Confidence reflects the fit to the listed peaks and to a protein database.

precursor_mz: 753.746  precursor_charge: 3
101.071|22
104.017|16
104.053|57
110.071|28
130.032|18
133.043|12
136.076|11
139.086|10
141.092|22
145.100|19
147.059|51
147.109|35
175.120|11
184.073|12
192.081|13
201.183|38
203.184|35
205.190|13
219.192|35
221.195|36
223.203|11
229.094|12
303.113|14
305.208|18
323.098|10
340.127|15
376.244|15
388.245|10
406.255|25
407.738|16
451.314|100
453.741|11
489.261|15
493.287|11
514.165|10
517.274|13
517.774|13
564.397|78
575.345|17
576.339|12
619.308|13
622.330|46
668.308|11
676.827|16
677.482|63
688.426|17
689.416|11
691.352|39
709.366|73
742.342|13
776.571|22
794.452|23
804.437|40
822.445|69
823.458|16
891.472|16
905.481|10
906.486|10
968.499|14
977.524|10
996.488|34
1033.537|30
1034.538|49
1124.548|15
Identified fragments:
451.314 y1 +K(+304.21)
564.397 y2 +L
677.482 y3 +I
406.255 b1 +(+304.21)-T
493.287 b2 +S
622.330 b3 +E
709.366 b4 +S
822.445 b5 +L
996.488 b6 +C(+71.04)
1124.548 b7 +Q
691.352 b4-H2O
804.437 b5-H2O
794.452 a5
968.499 a6
101.071 imm. Q
104.053 imm. M
305.208 cleaved tag
Proposed peptide: (+304.21)-TSESLC(+71.04)QNNMVILK(+304.21)
Chance of being right: 90%
Lower-ranked matches: none in contention
Formula: C82[13C]14H167N25[15N]2O30S2; Calculated mass: 2258.2224 Da; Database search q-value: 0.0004; From protein: Exportin-1 (XPO1, A0A452F3H8); Order not fixed by the main ion series: N8-V11

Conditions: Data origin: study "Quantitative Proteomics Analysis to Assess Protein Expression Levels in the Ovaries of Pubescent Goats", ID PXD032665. Derived from Capra hircus. Conditions of this sample: strain: Anhui white goat; material: ovary; itraq mix: prepubertal and pubertal ovaries. Digestion was done with trypsin. Acquisition was done on Q Exactive HF.